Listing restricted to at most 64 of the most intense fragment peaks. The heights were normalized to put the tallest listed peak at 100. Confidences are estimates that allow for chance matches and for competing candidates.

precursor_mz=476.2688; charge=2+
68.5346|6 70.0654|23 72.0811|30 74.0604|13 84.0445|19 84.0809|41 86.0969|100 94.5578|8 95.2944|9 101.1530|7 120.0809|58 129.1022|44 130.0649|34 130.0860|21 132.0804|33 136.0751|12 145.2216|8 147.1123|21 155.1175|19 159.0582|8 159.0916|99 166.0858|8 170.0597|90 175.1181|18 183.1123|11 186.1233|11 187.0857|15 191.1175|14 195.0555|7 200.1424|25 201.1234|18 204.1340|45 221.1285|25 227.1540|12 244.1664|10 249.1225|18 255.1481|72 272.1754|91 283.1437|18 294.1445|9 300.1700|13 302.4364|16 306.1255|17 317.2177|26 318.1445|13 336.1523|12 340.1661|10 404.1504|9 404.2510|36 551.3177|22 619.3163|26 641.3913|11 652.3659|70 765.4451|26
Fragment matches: 147.1123 y1, 204.1340 y2, 317.2177 y3, 404.2510 y4, 551.3177 y5, 652.3659 y6, 765.4451 y7, 300.1700 b2, 129.1022 y1-18, 130.0860 y1-17, 186.1233 y2-18, 272.1754 a2, 183.1123 SL-18 internal, 201.1234 SL internal, 221.1285 TF-28 internal, 249.1225 TF internal, 318.1445 TFS-18 internal, 336.1523 TFS internal, 74.0604 immonium T, 84.0809 immonium K-17, 86.0969 immonium L/I, 120.0809 immonium F, 159.0916 immonium W
Top candidate: WLTFSLGK (confident, 99%)
Mods: none
Elemental formula: C47H70N10O11
Calculated mass: 950.5226 Da
Precursor mass error: +0.5 ppm
Cleavages seen: 7 of 7
Precursor neutral mass: 950.523 Da

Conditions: The sample derives from Homo sapiens. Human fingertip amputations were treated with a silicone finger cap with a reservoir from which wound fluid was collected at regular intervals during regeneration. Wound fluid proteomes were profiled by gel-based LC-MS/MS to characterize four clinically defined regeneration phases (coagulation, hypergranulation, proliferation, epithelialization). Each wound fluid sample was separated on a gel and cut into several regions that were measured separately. The enzyme used for digestion was trypsin. The data come from Q Exactive HF.